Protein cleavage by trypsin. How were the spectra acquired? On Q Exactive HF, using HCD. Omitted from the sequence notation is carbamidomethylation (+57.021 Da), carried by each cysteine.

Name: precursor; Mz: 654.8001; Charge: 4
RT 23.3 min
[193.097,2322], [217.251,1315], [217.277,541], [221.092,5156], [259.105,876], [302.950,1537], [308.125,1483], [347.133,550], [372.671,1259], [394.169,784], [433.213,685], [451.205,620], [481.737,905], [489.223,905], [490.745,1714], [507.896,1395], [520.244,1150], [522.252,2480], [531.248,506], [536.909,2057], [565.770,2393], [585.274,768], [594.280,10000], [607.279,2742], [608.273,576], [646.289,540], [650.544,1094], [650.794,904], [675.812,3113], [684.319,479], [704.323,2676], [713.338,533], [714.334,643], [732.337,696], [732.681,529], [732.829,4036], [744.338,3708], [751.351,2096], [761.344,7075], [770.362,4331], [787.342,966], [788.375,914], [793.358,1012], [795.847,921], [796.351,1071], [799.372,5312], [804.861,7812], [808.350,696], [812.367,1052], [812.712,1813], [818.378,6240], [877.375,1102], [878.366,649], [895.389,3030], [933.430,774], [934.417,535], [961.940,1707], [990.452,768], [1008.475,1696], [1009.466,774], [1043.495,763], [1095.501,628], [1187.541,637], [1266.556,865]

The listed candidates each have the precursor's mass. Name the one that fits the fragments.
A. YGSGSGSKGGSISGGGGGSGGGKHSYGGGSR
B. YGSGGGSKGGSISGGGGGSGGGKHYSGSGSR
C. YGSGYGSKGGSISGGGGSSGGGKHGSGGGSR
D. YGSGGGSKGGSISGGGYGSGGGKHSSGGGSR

D

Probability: 99%
Peak annotations: 594.280 = y14++; 804.861 = y19++; 761.344 = y18++; 818.378 = y30+++; 799.372 = y29+++; 221.092 = b2; 770.362 = y28+++; 732.829 = y17++; 744.338 = y8; 675.812 = y15++; 895.389 = b11; 607.279 = y7; 704.323 = y16++; 522.252 = y12++; 565.770 = y13++; 193.097 = a2; 536.909 = y19+++; 961.940 = y23++; 1008.475 = b12; 308.125 = b3; 507.896 = y18+++; 372.671 = y8++; 520.244 = y6; 877.375 = b11-H2O; 650.544 = precursor-NH3++++; 796.351 = y19-NH3++; 787.342 = b19++; 795.847 = y19-H2O++; 650.794 = precursor-NH3++++ M+1; 259.105 = internal GSGG; 1266.556 = b16; 933.430 = y22++; 585.274 = y14-H2O++; 990.452 = b12-H2O; 1043.495 = y12; 732.337 = y26+++; 808.350 = b10; 433.213 = y5; 878.366 = b11-NH3; 1187.541 = y14; 1095.501 = b13; 347.133 = b4-H2O; 713.338 = y25+++; 684.319 = y24+++